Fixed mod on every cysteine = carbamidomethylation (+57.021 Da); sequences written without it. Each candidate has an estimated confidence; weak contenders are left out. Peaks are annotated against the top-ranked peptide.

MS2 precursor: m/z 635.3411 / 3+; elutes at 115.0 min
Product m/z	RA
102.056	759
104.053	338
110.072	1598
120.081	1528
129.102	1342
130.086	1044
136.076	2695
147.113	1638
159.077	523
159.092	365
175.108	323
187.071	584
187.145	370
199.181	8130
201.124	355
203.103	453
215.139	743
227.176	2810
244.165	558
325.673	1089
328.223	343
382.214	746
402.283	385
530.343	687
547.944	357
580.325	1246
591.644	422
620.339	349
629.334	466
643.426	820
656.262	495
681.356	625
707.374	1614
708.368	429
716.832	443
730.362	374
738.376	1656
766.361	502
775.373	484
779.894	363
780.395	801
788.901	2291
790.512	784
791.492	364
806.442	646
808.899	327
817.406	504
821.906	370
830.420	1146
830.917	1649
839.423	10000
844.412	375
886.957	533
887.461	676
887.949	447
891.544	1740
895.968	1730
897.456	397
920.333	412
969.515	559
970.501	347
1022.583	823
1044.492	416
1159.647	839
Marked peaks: 104.053 (imm. M), 110.072 (imm. H), 120.081 (imm. F), 129.102 (y1-H2O+), 130.086 (y1-NH3+), 147.113 (y1+), 175.108 (int TT-CO), 187.145 (int LT-CO), 199.181 (a2+), 203.103 (int TT), 215.139 (int LT), 227.176 (b2+), 328.223 (b3+), 402.283 (y3+), 530.343 (y4+), 580.325 (y9++), 629.334 (prec-H2O+++), 643.426 (y5+), 681.356 (y11++), 738.376 (y12++), 779.894 (y13-H2O++), 788.901 (y13++), 830.420 (y14-H2O++), 830.917 (y14-NH3++), 839.423 (y14++), 886.957 (y15-H2O++), 887.461 (y15-NH3++), 891.544 (y7+), 895.968 (y15++), 1022.583 (y8+), 1159.647 (y9+)
Leading candidate: LLTTNSDHMTFLQRVK
Assignment confidence: 99%
Other contenders: none
Formula: C83H138N24O25S; Theoretical neutral mass: 1902.9986 Da; Mass error: +1.5 ppm; Bond coverage: 12 of 15; Precursor neutral mass: 1903.001 Da; Residues whose order the peaks leave open: S6-D7, T10-F11, R14-V15

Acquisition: Sample source (organism): Homo sapiens. Conditions of this sample: method: Q Exactive, LC-MS/MS. Cleaved with trypsin. Acquired with HCD fragmentation.